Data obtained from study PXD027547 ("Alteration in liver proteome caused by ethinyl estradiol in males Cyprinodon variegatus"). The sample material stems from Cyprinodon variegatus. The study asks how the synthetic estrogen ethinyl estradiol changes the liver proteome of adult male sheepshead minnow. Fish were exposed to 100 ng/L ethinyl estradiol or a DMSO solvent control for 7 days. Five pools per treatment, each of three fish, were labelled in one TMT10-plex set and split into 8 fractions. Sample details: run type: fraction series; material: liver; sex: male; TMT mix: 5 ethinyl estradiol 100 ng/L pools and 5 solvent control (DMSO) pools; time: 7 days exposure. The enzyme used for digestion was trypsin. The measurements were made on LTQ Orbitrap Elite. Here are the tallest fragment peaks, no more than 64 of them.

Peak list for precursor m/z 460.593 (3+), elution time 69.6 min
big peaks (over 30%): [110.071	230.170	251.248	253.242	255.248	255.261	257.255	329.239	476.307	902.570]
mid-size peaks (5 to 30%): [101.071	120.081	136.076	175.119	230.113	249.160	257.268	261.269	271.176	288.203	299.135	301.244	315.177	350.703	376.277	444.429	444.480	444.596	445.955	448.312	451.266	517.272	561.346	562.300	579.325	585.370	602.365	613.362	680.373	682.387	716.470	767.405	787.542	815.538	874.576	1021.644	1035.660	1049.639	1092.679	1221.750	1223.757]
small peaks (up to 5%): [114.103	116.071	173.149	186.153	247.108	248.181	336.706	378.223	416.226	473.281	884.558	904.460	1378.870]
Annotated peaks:
- y1 +R, 175.119
- y2 +I, 288.203
- y3 +Y, 451.266
- y4 +Q, 579.325
- y5 +T, 680.373
- y6 +S, 767.405
- y7 +H, 904.460
- b1 +(+229.16)-V, 329.239
- b2 +F, 476.307
- b3 +H, 613.362
- b4^2 +S, 350.703
- y2-17, 271.176
- y4-17, 562.300
- b4-18, 682.387
- a1, 301.244
- a2, 448.312
- a3, 585.370
- internal TQ, 230.113
- imm Q, 101.071
- imm H, 110.071
- imm F, 120.081
- imm Y, 136.076
- cleaved tag, 230.170
Leading candidate: (+229.16)-VFHSTQYIR, 99%
Formula: C61[13C]4H99N16[15N]O16; Backbone bonds with an ion: 8 of 8; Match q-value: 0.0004; Protein match: Phenylalanine-4-hydroxylase (A0A3Q2D4E9); Protein positions: 287-295